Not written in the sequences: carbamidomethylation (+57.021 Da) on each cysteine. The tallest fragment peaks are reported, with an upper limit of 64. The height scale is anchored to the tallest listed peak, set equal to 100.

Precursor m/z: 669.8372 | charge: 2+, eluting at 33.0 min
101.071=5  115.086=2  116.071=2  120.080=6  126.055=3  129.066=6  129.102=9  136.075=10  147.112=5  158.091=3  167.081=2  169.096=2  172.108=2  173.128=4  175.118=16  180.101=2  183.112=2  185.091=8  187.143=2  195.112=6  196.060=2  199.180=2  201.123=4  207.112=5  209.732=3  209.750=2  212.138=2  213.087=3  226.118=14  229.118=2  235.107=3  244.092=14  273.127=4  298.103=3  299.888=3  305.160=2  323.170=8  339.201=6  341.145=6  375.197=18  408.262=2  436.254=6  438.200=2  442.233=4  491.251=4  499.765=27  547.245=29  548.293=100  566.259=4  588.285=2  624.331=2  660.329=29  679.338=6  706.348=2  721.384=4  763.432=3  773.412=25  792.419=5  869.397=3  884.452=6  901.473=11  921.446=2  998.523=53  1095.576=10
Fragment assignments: 548.293: y10²⁺; 998.523: y9; 660.329: y6; 547.245: y5; 499.765: y9²⁺; 773.412: y7; 375.197: y3; 175.118: y1; 226.118: PQ internal; 244.092: b3; 901.473: y8; 1095.576: y10; 323.170: PPQ internal; 185.091: DP-CO internal; 341.145: b4; 679.338: b7; 884.452: y8-NH3; 339.201: PQL internal; 195.112: PP internal; 129.066: b2; 436.254: PPQL internal; 101.071: a2; 792.419: b8; 491.251: y9-NH3²⁺; 442.233: y8-H2O²⁺; 566.259: b6; 213.087: DP internal; 158.091: y1-NH3; 438.200: b5; 624.331: PQLIGN[+0.9840] internal
Possible identities:
1) AGDPPQLIGN[+0.9840]AER	0.98
Mods: deamidation on N10
Elemental formula: C56H91N17O21
Monoisotopic mass: 1337.6575 Da
Error: +1.7 ppm
Explained intensity: 80%
Bonds covered: 9 of 12
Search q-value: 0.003
Order not fixed by the main ion series: A1-G2, G9-N10, A11-E12

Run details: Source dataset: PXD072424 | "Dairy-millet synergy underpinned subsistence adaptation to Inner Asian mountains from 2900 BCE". Sample conditions: organism: Homo sapiens; material: dental calculus; extract: EDTA demineralization, FASP tryptic digest. The proteins underwent trypsin digestion. MS instrument: Q Exactive HF.